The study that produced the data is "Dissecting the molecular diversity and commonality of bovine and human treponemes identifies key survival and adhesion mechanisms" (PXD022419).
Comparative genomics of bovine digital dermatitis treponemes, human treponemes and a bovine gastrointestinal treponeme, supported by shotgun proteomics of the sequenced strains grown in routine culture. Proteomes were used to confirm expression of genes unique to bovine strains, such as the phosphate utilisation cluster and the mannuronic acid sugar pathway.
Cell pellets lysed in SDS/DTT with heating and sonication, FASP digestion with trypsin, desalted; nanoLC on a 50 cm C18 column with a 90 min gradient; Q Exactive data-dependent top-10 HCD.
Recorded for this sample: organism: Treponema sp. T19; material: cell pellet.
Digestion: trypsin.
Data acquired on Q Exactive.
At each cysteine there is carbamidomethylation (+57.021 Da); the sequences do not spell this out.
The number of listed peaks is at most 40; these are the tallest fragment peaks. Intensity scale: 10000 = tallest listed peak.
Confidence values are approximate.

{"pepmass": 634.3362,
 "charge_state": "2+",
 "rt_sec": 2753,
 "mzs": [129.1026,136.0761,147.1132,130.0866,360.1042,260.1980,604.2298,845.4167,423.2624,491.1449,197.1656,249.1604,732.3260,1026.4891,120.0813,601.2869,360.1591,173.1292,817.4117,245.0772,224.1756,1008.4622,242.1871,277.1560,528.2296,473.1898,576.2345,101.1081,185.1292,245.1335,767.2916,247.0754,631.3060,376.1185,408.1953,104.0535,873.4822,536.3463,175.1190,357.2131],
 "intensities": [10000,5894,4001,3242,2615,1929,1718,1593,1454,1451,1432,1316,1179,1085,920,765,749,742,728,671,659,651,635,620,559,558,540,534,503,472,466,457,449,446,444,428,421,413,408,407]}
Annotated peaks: 147.1132 -> y1+ +K | 260.1980 -> y2+ +I | 423.2624 -> y3+ +Y | 536.3463 -> y4+ +L | 1026.4891 -> y8+ | 242.1871 -> b2+ +KL | 357.2131 -> b3+ +D | 601.2869 -> b5+ +ED | 732.3260 -> b6+ +M | 845.4167 -> b7+ +L | 129.1026 -> y1-H2O+ | 130.0866 -> y1-NH3+ | 224.1756 -> b2-H2O+ | 101.1081 -> a1+ | 817.4117 -> a7+ | 245.0772 -> internal DE | 245.1335 -> internal ML | 247.0754 -> internal DM | 249.1604 -> internal LY-CO | 277.1560 -> internal LY | 360.1042 -> internal DED | 360.1591 -> internal DML | 376.1185 -> internal EDM | 408.1953 -> internal MLY | 473.1898 -> internal LDED | 491.1449 -> internal DEDM | 104.0535 -> Imm-M | 136.0761 -> Imm-Y
Peptide call: KLDEDMLYIK (0.99)
Modified residues: none
Calculated mass: 1266.6530 Da
Cleavages seen: 7 of 9
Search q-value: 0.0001